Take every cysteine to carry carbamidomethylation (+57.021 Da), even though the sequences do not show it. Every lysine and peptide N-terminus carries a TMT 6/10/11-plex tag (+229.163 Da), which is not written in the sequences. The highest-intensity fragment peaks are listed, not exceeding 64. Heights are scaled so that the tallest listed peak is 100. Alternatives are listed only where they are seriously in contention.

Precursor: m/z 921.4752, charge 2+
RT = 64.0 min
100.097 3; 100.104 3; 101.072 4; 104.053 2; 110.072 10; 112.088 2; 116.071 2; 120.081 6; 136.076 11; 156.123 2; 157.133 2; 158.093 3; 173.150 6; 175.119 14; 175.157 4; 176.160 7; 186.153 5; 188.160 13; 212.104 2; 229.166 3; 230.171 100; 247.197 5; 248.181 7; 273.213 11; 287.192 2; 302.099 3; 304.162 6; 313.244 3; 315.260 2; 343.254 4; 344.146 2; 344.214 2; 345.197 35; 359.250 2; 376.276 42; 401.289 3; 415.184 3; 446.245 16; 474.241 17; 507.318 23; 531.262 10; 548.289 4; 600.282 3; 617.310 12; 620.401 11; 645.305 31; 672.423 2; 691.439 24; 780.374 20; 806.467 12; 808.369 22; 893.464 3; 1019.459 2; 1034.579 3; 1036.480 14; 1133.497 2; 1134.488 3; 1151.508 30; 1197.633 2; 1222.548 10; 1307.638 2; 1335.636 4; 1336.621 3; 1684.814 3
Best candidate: DEGNYLDDALMK
Certainty: almost certain, 99%
Other contenders: none close
PTMs: only the fixed ones
Chemical formula: C74[13C]8H130N16[15N]2O27S
Explained intensity: 75%
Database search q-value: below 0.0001
From protein: Annexin A4 (Anxa4, P97429)
Species: Mus musculus
Precursor neutral mass: 1840.936 Da
Order not fixed by the main ion series: L6-D7
Annotated peaks: {"376.276": "y1", "507.318": "y2", "620.401": "y3", "691.439": "y4", "806.467": "y5", "1034.579": "y7", "1197.633": "y8", "345.197": "b1", "474.241": "b2", "531.262": "b3", "645.305": "b4", "808.369": "b5", "1036.480": "b7", "1151.508": "b8", "1222.548": "b9", "1335.636": "b10", "359.250": "y1-NH3", "1019.459": "b7-NH3", "1133.497": "b8-H2O", "1134.488": "b8-NH3", "446.245": "a2", "617.310": "a4", "780.374": "a5", "1307.638": "a10", "302.099": "int(DDA)", "344.146": "int(LDD)", "415.184": "int(LDDA)", "104.053": "imm(M)", "136.076": "imm(Y)", "230.171": "cleaved tag"}

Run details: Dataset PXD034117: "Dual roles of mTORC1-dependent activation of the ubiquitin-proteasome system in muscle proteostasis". The sample derives from Mus musculus. Experimental condition: material: skeletal muscle. The digesting enzyme was trypsin. Instrument | Q Exactive HF.